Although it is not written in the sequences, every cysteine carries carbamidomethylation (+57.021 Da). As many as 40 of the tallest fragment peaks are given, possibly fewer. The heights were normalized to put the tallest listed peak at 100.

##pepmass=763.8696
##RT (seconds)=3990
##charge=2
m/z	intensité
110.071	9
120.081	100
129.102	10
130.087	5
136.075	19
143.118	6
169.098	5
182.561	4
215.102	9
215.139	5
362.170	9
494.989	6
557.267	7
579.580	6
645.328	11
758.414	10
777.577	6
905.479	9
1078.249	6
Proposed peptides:
  VDFMEFLAQNNAK - probable, 90%
Modified residues: none; Chemical formula: C68H103N17O21S; Theoretical neutral mass: 1525.7235 Da; Backbone bonds with an ion: 5 of 12; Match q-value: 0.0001; From protein: Cytotoxicity-associated immunodominant antigen (cagA, Q9ZLT1); Location: 401-413; Neutral mass: 1525.725 Da
Labelled peaks: 120.081: Imm-F; 645.328: y6; 129.102: y1-18; 758.414: y7; 215.102: b2; 362.170: b3; 905.479: y8; 557.267: y5-17; 130.087: y1-17

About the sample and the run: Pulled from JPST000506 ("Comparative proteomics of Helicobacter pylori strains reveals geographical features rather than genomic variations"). Enzyme used for proteolysis: trypsin.